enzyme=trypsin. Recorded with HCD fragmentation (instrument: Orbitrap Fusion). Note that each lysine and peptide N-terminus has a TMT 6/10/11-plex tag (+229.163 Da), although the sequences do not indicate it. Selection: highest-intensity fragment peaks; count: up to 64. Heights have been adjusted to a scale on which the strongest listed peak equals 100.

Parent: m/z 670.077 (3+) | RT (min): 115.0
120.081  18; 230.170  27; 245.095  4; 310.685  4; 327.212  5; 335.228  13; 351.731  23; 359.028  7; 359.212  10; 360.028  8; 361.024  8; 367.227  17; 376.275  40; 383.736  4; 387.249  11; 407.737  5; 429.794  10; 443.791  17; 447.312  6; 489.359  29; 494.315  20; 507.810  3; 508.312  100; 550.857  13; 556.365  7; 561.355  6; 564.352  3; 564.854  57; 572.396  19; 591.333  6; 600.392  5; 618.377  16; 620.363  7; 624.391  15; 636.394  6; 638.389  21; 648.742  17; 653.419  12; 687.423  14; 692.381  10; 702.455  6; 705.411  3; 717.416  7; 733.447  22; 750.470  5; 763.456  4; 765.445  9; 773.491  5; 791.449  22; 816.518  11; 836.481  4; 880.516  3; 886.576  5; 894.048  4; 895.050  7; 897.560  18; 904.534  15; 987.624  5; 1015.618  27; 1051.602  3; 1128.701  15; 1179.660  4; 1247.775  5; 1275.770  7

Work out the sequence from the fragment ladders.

Precursor m/z 670.077 at 3+ works out to 2007.209 Da neutral mass.

y ladder, starting at 19.018 for water plus a proton, read from the C-terminus:
y1 376.275: +357.257 = K(+229.16)
y2 489.359: +113.084 = L/I
y3 636.394: +147.035 = M(+15.99)
y4 733.447: +97.053 = P
y5 880.516: +147.069 = F
How far from the last y ion to MH+? 1127.70 = a gap, left open

b ladder from the N-terminus, baseline proton = 1.007:
b2 702.455: +701.448 = a gap that may be D + K(+229.16), after taking off the terminal +229.16 (this step gives no order)
b3 773.491: +71.036 = A
b4 886.576: +113.085 = L/I
b5 1015.618: +129.042 = E
b6 1128.701: +113.083 = L/I
b7 1275.770: +147.069 = F

So far the sequence reads <701.448>ALELFPM(ox)LK, with masses in place of the unread parts. I and L are not distinguished.

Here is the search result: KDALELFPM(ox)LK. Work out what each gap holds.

(tmt)-K(tmt)D weighs 701.448, for the gap of 701.448.
Calculated mass 2007.205 Da; observed 2007.209 Da.

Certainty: secure, 99%
Fragment assignments: imm F at 120.081 | intact tag at 230.170 | internal PM(ox) at 245.095 | y4-CH4SO++ at 335.228 | b2++ at 351.731 | y4++ at 367.227 | y1 at 376.275 | b3++ at 387.249 | b4++ at 443.791 | y2 at 489.359 | b5++ at 508.312 | b6++ at 564.854 | y3-CH4SO at 572.396 | y3 at 636.394 | b7++ at 638.389 | prec-CH4SO+++ at 648.742 | b2 at 702.455 | y4 at 733.447 | b3 at 773.491 | y5-CH4SO at 816.518 | y5 at 880.516 | b4 at 886.576 | a5 at 987.624 | b5 at 1015.618 | b6 at 1128.701 | a7 at 1247.775 | b7 at 1275.770